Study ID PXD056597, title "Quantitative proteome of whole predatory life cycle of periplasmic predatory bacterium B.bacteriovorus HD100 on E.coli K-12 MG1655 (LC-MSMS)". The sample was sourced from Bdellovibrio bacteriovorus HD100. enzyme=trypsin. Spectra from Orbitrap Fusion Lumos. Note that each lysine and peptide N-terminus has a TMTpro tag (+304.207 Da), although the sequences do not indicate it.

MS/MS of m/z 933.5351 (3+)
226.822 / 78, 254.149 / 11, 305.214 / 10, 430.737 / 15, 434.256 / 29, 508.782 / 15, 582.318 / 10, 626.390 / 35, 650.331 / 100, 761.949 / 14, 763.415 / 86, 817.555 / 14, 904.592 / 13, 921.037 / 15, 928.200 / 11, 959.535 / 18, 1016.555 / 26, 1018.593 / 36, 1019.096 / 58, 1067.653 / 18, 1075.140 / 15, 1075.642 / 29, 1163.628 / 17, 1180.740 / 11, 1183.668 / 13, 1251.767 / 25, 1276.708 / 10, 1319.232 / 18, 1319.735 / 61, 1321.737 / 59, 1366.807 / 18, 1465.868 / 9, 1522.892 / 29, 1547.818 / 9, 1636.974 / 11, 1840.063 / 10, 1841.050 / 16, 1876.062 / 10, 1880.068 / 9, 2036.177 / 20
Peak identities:
  817.555 y4
  904.592 y5 +S
  1067.653 y6 +Y
  1180.740 y7 +L
  1251.767 y8 +A
  626.390 y8^2
  1366.807 y9 +D
  1465.868 y10 +V
  1522.892 y11 +G
  761.949 y11^2
  1840.063 y14 +GFI
  2036.177 y16 +PV
  1018.593 y16^2
  1075.140 y17^2 +L
  434.256 b1 +E
  650.331 b3 +TD
  763.415 b4 +L
  959.535 b6 +PV
  1016.555 b7 +G
  1163.628 b8 +F
  1276.708 b9 +I
  1547.818 b12 +GVD
  254.149 internal PVG
  305.214 cleaved tag
  1019.096 y16^2 13C
  1075.642 y17^2 13C
First choice: ETDLPVGFIGVDALYSPIRK (99%)
Share of listed intensity explained: 66% | Backbone bonds with an ion: 14 of 19 | Protein: DNA-directed RNA polymerase subunit alpha (rpoA, Q6MJ36) | Protein positions: 164-183 | Observed mass: 2797.583 Da | Stretches of unproven order: T2-D3, P5-V6, P17-K20